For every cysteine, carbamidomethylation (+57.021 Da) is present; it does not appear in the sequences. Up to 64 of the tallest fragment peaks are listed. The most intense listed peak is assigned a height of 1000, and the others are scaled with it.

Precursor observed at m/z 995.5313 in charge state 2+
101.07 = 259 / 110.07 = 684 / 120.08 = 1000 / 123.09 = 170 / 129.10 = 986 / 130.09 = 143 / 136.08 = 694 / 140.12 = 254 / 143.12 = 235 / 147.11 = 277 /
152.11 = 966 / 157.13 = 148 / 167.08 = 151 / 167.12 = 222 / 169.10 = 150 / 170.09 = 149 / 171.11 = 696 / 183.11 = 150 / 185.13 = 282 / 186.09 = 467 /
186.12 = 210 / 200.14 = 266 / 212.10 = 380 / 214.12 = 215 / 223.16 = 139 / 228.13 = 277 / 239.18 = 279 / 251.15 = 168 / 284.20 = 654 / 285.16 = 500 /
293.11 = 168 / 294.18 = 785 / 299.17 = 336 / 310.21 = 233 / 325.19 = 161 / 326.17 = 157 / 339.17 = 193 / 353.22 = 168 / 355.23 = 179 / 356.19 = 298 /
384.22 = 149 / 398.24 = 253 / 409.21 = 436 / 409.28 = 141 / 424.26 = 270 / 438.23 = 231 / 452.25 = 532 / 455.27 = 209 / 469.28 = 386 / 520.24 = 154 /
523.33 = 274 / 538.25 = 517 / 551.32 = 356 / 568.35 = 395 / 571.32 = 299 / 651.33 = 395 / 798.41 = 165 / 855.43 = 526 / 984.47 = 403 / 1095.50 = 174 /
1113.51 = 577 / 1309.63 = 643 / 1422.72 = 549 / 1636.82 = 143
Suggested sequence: VAIANVLK(cr)EEGFIEDFK
Probability correct: 0.99
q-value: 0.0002
Protein match: Small ribosomal subunit protein uS8 (rpsH, P0A7W9)
Measured neutral mass: 1989.048 Da
Order not shown by the fragments: V1-A2
Fragment ions: 120.08 immonium F, 129.10 y(1)-18, 130.09 y(1)-17, 143.12 a(2), 147.11 y(1), 157.13 internal AI-28, 171.11 b(2), 185.13 internal AI, 186.09 internal AN, 186.12 internal NV-28, 214.12 internal NV, 284.20 b(3), 285.16 internal ANV, 294.18 y(2), 299.17 internal IAN, 310.21 internal LK(cr), 326.17 internal K(cr)E, 355.23 b(4), 398.24 internal IANV, 409.21 y(3), 409.28 internal VLK(cr), 452.25 b(5)-17, 469.28 b(5), 520.24 y(4)-18, 523.33 internal NVLK(cr), 538.25 y(4), 551.32 b(6)-17, 568.35 b(6), 651.33 y(5), 798.41 y(6), 855.43 y(7), 984.47 y(8), 1095.50 y(9)-18, 1113.51 y(9), 1309.63 y(10), 1422.72 y(11)

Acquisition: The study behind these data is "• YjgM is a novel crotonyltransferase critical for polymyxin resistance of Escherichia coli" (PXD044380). Origin (species): Escherichia coli. Sample conditions: material: whole-cell protein; genotype: wild type; extract: crotonyl-lysine peptide enrichment. Enzyme: trypsin. Acquisition details: instrument Q Exactive, fragmentation HCD.